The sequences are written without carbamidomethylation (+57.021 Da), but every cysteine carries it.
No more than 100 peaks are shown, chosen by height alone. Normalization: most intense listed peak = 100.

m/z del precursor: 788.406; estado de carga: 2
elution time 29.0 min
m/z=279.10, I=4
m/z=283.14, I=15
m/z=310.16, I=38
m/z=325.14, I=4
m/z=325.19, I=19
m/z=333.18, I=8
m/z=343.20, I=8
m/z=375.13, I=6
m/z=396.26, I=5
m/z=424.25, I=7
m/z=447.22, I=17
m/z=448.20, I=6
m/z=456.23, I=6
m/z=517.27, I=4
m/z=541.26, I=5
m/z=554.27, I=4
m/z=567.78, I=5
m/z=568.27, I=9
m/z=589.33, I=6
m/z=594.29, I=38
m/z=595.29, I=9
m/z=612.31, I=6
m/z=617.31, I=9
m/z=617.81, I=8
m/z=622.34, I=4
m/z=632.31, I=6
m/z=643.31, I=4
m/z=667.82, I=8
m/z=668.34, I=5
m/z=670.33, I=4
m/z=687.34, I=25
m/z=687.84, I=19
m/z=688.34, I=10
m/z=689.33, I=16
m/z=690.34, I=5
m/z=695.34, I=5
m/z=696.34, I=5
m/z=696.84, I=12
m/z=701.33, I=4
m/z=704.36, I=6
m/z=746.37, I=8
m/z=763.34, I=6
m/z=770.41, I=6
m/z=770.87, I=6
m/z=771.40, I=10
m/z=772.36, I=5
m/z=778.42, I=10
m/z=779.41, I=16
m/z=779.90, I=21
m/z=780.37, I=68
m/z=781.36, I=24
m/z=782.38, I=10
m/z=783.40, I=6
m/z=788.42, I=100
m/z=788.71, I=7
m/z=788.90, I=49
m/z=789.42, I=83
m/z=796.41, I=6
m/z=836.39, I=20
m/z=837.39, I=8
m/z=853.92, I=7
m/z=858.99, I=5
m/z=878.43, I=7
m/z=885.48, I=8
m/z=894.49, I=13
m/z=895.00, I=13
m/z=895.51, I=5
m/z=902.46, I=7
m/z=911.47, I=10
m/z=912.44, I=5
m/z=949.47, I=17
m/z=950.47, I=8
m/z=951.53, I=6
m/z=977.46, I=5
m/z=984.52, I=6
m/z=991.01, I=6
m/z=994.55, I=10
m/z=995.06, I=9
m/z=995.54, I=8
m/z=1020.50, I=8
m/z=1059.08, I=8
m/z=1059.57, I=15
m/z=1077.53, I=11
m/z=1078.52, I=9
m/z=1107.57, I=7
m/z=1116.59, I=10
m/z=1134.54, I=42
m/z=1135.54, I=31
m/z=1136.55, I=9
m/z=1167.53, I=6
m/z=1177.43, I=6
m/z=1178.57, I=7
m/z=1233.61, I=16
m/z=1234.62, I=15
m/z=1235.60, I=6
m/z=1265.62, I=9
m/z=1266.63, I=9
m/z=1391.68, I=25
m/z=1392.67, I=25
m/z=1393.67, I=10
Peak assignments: y3 +DAK (333.18) | y4 +N (447.22) | y5 +F (594.29) | y6 +W (780.37) | y7 +K(bio) (1134.54) | y7 2+ (567.78) | y8 +V (1233.61) | y8 2+ (617.31) | y10 +GT (1391.68) | b4 (343.20) | y6-NH3 (763.34) | y10-H2O 2+ (687.34) | b4-H2O (325.19) | b5-H2O (424.25) | b6-H2O (778.42) | p-H2O 2+ (779.41) | p-NH3 2+ (779.90) | y5 isotope (595.29) | y8 2+ isotope (617.81) | y10-H2O 2+ isotope (687.84) | y10-H2O 2+ 2nd isotope (688.34) | y7 isotope (1135.54) | y7 2nd isotope (1136.55) | y8 isotope (1234.62) | y10 isotope (1392.67) | y10 2nd isotope (1393.67)
Candidate: AIGTVK(bio)WFNDAK, 90%
Chemical formula: C73H110N18O19S | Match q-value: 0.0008 | Observed mass: 1574.797 Da

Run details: The sample under study is from Myxococcus xanthus. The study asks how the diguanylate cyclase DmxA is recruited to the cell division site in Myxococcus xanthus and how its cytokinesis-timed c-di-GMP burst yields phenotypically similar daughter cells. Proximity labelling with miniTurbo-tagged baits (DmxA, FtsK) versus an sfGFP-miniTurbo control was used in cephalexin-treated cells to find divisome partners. The sample: material: cells; treatment: biotin 100 µM and cephalexin 35 µg/ml; time: 4 h; medium: 1% CTT liquid medium; extract: streptavidin enrichment of biotinylated proteins, on-bead tryptic digest. Proteolytic enzyme: trypsin. Run on Orbitrap Exploris 480, fragmented with HCD.